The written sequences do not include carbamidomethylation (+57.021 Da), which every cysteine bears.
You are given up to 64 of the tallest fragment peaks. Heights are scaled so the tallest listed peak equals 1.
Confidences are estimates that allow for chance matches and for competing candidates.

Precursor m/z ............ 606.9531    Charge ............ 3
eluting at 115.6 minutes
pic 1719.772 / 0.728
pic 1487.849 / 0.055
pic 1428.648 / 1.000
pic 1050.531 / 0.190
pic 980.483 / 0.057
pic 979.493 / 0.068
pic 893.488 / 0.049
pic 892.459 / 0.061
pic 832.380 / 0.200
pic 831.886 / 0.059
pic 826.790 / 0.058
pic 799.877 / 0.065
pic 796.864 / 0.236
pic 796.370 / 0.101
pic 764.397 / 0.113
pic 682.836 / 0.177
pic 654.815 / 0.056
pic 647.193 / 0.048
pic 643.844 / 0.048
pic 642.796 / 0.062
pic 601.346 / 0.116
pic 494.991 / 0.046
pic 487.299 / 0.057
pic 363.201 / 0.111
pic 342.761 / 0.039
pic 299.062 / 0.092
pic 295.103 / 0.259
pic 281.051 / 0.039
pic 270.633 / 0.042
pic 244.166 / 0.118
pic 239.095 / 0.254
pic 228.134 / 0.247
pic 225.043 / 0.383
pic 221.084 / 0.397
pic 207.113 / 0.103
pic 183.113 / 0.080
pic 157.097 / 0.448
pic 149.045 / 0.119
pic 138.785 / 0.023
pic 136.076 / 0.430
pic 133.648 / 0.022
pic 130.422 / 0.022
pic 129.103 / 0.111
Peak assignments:
y2	244.166
y4	487.299
y5	601.346
y6	764.397
y7	892.459
y8	979.493
y9	1050.531
y11^2	642.796
y13	1428.648
y14^2	796.370
y15^2	831.886
y16	1719.772
b2	157.097
b3	228.134
y15-CH4SO^2	799.877
a2	129.103
Imm-Y	136.076
Candidate: VGAYGSSM(+15.99)ASQYNSRPK
Reliability: 99%
Modifications: oxidation on M8 | Elemental formula: C76H119N23O27S | Calculated mass: 1817.8366 Da | Measured neutral mass: 1817.837 Da | Order not fixed by the main ion series: G5-S6, S7-M8, S14-R15, P16-K17

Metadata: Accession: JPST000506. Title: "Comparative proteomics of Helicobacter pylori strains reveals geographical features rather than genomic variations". Recorded for this sample: organism: Helicobacter pylori. Protease used: trypsin.